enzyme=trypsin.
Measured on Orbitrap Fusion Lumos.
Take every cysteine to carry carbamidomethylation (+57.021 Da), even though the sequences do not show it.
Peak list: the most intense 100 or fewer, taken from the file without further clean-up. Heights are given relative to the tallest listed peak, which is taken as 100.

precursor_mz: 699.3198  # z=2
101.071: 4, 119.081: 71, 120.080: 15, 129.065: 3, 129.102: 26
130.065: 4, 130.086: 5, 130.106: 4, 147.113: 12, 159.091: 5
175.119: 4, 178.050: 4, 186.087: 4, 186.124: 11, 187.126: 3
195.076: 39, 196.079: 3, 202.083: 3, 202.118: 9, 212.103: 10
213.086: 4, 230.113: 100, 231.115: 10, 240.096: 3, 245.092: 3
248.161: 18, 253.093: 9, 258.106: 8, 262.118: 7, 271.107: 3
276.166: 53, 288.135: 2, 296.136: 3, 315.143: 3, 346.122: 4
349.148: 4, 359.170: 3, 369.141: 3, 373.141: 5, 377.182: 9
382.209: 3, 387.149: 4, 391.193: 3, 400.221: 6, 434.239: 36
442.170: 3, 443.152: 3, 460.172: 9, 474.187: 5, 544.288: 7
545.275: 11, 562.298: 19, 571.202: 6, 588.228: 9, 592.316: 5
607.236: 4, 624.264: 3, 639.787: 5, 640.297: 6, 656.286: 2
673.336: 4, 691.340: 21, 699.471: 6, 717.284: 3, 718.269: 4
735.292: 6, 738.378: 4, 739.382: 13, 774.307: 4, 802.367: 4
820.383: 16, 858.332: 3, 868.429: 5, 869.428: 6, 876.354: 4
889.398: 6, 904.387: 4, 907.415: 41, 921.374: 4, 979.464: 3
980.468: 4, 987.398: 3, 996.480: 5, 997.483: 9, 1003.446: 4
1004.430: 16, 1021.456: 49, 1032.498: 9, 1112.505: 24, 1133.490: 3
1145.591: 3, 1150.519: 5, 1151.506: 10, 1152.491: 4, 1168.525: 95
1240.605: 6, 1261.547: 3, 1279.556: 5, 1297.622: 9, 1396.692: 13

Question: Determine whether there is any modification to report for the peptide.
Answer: Negative.

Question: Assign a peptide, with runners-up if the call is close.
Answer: TQFNSEEQWTK
Match confidence: 0.99

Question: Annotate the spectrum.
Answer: 101.071 = immonium Q, 120.080 = immonium F, 129.102 = y1-H2O, 130.086 = y1-NH3, 130.106 = y1-H2O+i, 147.113 = y1, 159.091 = immonium W, 202.083 = internal NS, 202.118 = a2, 212.103 = b2-H2O, 213.086 = b2-NH3, 230.113 = b2, 231.115 = b2+i, 248.161 = y2, 262.118 = internal FN, 288.135 = internal WT, 315.143 = internal QW, 346.122 = internal SEE, 349.148 = internal FNS, 359.170 = b3-H2O, 369.141 = internal EEQ-H2O, 377.182 = b3, 387.149 = internal EEQ, 434.239 = y3, 544.288 = y4-H2O, 545.275 = y4-NH3, 562.298 = y4, 639.787 = y10-H2O^2, 673.336 = y5-H2O, 691.340 = y5, 802.367 = y6-H2O, 820.383 = y6, 889.398 = y7-H2O, 907.415 = y7, 1003.446 = y8-H2O, 1004.430 = y8-NH3, 1021.456 = y8, 1150.519 = y9-H2O, 1151.506 = y9-NH3, 1168.525 = y9, 1279.556 = y10-NH3